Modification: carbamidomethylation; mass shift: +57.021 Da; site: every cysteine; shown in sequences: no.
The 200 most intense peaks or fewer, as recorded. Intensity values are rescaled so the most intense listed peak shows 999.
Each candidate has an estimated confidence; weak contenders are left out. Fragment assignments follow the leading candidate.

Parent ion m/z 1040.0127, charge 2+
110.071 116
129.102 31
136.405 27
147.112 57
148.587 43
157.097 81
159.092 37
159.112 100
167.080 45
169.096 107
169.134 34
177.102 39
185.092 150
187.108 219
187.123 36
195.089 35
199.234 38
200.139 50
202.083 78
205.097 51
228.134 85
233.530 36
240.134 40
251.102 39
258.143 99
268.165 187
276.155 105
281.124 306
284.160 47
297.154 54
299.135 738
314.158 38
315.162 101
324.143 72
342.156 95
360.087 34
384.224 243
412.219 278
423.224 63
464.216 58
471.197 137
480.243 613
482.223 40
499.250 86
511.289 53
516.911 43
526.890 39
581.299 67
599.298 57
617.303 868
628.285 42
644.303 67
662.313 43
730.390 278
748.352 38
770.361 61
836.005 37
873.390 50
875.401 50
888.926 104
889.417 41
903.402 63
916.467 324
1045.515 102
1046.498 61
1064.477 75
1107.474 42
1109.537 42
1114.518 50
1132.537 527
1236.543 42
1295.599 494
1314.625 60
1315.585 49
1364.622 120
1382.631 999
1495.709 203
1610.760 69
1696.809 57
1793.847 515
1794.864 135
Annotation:
H immonium: 110.071
y1-H2O: 129.102
y1: 147.112
PS-CO internal: 157.097
W immonium: 159.092
a2: 159.112
PS-H2O internal: 167.080
b2-H2O: 169.096
GF-CO internal: 177.102
PS internal: 185.092
b2: 187.108
HG internal: 195.089
NL-CO internal: 200.139
SN internal: 202.083
GF internal: 205.097
NL internal: 228.134
SY internal: 251.102
y2-H2O: 258.143
b3-H2O: 268.165
y2: 276.155
PSN-H2O internal: 281.124
SVP internal: 284.160
PSN internal: 299.135
HGF internal: 342.156
PSNL internal: 412.219
y3: 423.224
HGFE internal: 471.197
y4: 480.243
PSNLS internal: 499.250
y5-H2O: 599.298
y5: 617.303
PSNLSY internal: 662.313
y6: 730.390
y12 2+: 748.352
y15-NH3 2+: 888.926
y7: 916.467
y8: 1045.515
y9-H2O: 1114.518
y9: 1132.537
y10: 1295.599
y11-H2O: 1364.622
y11: 1382.631
y12: 1495.709
y14: 1696.809
y15: 1793.847
y15 isotope: 1794.864
Leading candidate: VSVPSNLSYSEWLHGFEK 99%
Modified residues: none
Formula: C96H139N23O29
Theoretical neutral mass: 2078.0109 Da
Precursor error: -0.0 ppm
Bonds covered: 15 of 17
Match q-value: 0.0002
Measured neutral mass: 2078.011 Da

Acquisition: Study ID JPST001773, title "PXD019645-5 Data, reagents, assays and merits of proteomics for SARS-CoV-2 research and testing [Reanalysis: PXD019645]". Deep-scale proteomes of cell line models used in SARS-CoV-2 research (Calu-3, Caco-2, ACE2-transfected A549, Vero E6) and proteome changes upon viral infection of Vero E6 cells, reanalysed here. Proteins were proteolysed with trypsin. Tandem mass spectra were obtained on Orbitrap Fusion Lumos.